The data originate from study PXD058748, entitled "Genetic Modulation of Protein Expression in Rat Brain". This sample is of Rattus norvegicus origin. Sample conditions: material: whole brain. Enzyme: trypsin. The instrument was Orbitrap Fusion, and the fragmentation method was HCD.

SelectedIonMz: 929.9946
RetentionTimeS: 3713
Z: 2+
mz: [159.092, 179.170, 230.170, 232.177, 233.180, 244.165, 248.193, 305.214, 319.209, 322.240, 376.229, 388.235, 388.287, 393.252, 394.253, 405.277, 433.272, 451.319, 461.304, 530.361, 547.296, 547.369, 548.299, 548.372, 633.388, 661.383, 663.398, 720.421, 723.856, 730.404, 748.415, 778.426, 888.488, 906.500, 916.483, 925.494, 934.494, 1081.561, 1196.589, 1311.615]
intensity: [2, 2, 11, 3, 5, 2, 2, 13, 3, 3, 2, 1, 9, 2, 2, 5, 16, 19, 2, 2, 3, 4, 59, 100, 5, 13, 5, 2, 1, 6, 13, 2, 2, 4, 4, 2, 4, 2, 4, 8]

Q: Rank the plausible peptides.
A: [TMTpro]-QDISWFDDPK[TMTpro]
How sure: very high, 99%

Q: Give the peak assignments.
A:
548.372  y2
548.299  b2
451.319  y1
433.272  b1
661.383  b3
305.214  cleaved tag
748.415  b4
1311.615  b8
730.404  b4-H2O
663.398  y3
405.277  a1
633.388  a3
1196.589  b7
934.494  b5
916.483  b5-H2O
906.500  a5
925.494  y5
1081.561  b6
720.421  a4
778.426  y4
159.092  imm(W)
530.361  y2-H2O

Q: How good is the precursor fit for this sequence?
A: Calc. m/z 929.9952, error -0.6 ppm.